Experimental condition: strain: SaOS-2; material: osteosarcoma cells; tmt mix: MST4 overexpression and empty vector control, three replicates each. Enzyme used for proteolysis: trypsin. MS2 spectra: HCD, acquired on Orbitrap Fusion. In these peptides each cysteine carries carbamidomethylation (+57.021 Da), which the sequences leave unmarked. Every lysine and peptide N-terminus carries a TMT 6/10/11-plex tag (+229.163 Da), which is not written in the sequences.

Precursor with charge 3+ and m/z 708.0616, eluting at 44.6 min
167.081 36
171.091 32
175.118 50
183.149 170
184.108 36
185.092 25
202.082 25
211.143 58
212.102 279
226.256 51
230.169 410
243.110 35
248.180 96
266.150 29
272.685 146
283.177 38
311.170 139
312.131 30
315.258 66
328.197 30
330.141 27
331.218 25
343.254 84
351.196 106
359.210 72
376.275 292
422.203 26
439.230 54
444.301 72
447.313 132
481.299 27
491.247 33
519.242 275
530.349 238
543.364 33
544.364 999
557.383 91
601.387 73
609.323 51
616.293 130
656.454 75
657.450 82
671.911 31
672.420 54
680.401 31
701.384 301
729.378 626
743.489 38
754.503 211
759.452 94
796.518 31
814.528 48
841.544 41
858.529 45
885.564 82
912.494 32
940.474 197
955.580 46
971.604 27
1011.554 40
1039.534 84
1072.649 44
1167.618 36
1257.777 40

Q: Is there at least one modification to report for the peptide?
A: None to report.

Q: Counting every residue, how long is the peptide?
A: A total of 15 residues.

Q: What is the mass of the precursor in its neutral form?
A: Using (m/z − 1.00728) × 3, the mass is 2121.163 Da.

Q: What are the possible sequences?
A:
- ECPIPNVQNSPIPAK | 99%

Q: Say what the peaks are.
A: y1 = 376.275 | y2 = 447.313 | y3 = 544.364 | y3++ = 272.685 | y4 = 657.450 | y5 = 754.503 | y6 = 841.544 | y7 = 955.580 | b1 = 359.210 | b2 = 519.242 | b3 = 616.293 | b4 = 729.378 | b6 = 940.474 | b7 = 1039.534 | b8 = 1167.618 | a1 = 331.218 | a2 = 491.247 | a4 = 701.384 | a7 = 1011.554 | internal SP-H2O = 167.081 | internal PI-CO = 183.149 | internal PN-CO = 184.108 | internal SP = 185.092 | internal NS = 202.082 | internal PI = 211.143 | internal PN = 212.102 | internal QN = 243.110 | internal PNV = 311.170 | internal QNS-H2O = 312.131 | internal QNS = 330.141 | internal PNVQ = 439.230 | tag ion = 230.169

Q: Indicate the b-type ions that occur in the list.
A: b1, b2, b3, b4, b6, b7 and b8.

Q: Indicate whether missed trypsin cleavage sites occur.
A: No missed sites.

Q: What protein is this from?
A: AP2-associated protein kinase 1 (AAK1, Q2M2I8), residues 318 to 332.

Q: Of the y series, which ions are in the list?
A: y1, y2, y3, y4, y5, y6 and y7.